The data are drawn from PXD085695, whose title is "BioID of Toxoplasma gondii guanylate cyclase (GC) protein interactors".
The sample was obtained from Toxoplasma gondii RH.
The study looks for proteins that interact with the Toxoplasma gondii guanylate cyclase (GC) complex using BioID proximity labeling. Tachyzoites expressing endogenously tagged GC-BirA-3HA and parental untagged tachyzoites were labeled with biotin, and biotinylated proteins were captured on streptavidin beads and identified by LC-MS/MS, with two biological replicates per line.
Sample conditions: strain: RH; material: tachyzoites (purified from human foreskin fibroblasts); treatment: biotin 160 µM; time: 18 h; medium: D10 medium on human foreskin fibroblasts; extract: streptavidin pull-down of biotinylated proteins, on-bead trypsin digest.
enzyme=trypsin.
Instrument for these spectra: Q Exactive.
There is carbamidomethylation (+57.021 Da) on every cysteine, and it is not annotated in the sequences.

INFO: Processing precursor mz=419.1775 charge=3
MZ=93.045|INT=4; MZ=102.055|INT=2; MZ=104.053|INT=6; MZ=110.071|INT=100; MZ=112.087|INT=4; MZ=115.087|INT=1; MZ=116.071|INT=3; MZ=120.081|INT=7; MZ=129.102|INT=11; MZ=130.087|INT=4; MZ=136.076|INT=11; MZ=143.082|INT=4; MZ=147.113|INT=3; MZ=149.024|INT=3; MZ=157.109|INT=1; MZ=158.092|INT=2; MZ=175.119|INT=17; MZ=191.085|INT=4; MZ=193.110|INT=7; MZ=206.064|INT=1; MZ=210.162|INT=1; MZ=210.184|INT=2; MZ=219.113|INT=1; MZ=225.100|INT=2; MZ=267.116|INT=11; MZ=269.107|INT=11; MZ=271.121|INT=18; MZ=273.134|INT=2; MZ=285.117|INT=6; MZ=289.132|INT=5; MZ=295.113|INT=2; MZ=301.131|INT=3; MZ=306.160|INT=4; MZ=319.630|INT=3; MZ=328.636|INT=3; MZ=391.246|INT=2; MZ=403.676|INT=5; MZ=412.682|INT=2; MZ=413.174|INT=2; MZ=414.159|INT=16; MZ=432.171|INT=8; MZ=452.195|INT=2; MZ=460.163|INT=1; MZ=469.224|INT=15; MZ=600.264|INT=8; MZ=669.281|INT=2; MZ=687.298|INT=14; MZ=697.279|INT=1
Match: HMYHSMYMR
Reliability: near certain
Other possibilities: none
Elemental formula: C54H78N16O13S3 | Calculated monoisotopic mass: 1254.5096 Da | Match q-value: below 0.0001 | Source protein: 60s ribosomal protein L19, putative (BN1205_083290, B9PTQ0) | Protein's organism: Toxoplasma gondii | Measured neutral mass: 1254.511 Da | Residues whose order the peaks leave open: H1-M2
Interpreted peaks: 110.071 imm H, 175.119 y1, 414.159 b3-H2O, 469.224 y3, 687.298 y5, 269.107 b2, 267.116 internal MY-CO, 136.076 imm Y, 600.264 y4, 432.171 b3, 104.053 imm M, 285.117 b4^2, 289.132 y2-NH3, 403.676 y6-H2O^2, 306.160 y2, 112.087 imm R-NH3, 319.630 b5-H2O^2, 328.636 b5^2, 301.131 internal YH, 413.174 precursor-H2O^3, 273.134 internal YH-CO, 295.113 internal MY, 158.092 y1-NH3, 412.682 y6^2, 225.100 internal HS, 669.281 y5-H2O, 452.195 y3-NH3, 157.109 y1-H2O